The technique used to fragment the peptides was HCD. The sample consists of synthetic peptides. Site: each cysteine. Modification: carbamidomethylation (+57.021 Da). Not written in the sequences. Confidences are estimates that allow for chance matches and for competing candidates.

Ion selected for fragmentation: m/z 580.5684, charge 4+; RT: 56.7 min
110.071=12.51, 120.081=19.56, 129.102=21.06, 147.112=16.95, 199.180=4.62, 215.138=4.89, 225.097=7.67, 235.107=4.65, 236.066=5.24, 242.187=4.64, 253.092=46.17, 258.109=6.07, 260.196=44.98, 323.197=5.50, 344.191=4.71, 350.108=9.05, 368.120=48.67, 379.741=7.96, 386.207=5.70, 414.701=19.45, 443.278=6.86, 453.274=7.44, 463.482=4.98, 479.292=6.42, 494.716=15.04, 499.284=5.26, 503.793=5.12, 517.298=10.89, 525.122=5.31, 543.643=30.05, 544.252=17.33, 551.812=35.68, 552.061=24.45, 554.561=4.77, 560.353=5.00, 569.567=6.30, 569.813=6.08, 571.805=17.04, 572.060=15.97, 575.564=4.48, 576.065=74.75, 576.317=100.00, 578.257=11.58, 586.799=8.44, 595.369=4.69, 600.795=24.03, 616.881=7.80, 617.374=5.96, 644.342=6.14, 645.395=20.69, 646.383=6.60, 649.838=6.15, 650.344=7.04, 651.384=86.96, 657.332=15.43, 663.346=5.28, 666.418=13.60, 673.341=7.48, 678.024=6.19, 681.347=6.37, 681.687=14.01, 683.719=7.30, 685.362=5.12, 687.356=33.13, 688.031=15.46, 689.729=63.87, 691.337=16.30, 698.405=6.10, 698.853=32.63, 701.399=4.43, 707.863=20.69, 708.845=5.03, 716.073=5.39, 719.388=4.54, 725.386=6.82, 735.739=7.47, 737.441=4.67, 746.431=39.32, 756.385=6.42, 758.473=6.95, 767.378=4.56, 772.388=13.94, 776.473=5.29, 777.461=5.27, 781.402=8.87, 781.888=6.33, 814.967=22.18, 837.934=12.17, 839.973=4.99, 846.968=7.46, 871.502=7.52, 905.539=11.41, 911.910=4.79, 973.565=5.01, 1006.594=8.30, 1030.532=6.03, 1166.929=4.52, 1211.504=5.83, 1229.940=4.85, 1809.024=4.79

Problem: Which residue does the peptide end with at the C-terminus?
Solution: Lysine, K.

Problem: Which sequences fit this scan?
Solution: DHDPLIHCVLLTFLKQEIK
Confidence in the match: 99%

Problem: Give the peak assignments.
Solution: 110.071 -> imm H; 120.081 -> imm F; 129.102 -> y1-H2O; 147.112 -> y1; 215.138 -> LT internal; 225.097 -> a2; 242.187 -> y2-H2O; 253.092 -> b2; 258.109 -> QE internal; 260.196 -> y2; 323.197 -> y5(2+); 350.108 -> b3-H2O; 368.120 -> b3; 379.741 -> y6(2+); 414.701 -> b7(2+); 453.274 -> y7(2+); 494.716 -> b8(2+); 499.284 -> y4-H2O; 503.793 -> y8(2+); 517.298 -> y4; 543.643 -> y13(3+); 544.252 -> b9(2+); 551.812 -> y18(4+); 552.061 -> y18(4+) M+1; 576.065 -> prec-H2O(4+); 576.317 -> prec-NH3(4+); 578.257 -> b5; 600.795 -> b10(2+); 616.881 -> y10(2+); 644.342 -> b16(3+); 645.395 -> y5; 651.384 -> y16(3+); 657.332 -> b11(2+); 663.346 -> a6; 666.418 -> y11(2+); 687.356 -> b17(3+); 689.729 -> y17(3+); 691.337 -> b6; 698.853 -> b12-H2O(2+); 707.863 -> b12(2+); 746.431 -> y12(2+); 758.473 -> y6; 772.388 -> b13-H2O(2+); 781.402 -> b13(2+); 814.967 -> y13(2+); 837.934 -> b14(2+); 871.502 -> y14(2+); 905.539 -> y7; 1006.594 -> y8; 1030.532 -> b17(2+)